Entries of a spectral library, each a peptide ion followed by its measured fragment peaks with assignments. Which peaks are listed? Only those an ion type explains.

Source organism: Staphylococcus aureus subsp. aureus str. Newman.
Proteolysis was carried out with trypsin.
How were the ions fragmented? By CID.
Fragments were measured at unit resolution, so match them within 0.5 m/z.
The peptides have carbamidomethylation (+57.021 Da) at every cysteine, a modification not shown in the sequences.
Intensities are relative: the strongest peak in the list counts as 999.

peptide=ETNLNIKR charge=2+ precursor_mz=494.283
175.08  19 y1
303.21  20 y2
379.24  37 y6^2+
416.25  21 y3
429.83  58 y7^2+
485.37  999 parent-18^2+
530.48  67 y4
643.42  26 y5
757.55  35 y6
P(correct): 0.99

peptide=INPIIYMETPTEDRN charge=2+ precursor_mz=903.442
404.31  62 y3
438.40  87 b4
534.41  98 b5-17
551.49  96 b5
697.35  93 b6-17
714.40  168 b6 or y6-17
731.37  535 y6
789.91  999 y13^2+
817.51  52 a7
832.44  447 y7
837.56  104 b14^2+
845.64  160 b7
847.17  47 y14^2+
894.57  90 parent-18^2+
961.47  416 y8
974.59  186 b8
1057.70  156 b9-18
1075.57  139 b9
1092.56  394 y9
1255.61  675 y10
1368.71  259 y11
1578.71  141 y13
P(correct): 0.99

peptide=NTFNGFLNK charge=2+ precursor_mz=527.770
188.15  29 a2
216.05  60 b2
261.13  30 y2
363.29  26 b3
374.25  31 y3
470.82  57 y8^2+
477.36  37 b4
518.84  999 parent-18^2+
578.36  74 y5
692.41  159 y6
776.34  24 b7-18
839.49  403 y7
840.56  10 y7 M+1
P(correct): 0.99

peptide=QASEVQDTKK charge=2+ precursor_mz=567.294
376.28  18 y3
491.40  10 y4
558.64  999 parent-18^2+
718.53  19 y6
934.61  32 y8
P(correct): 0.99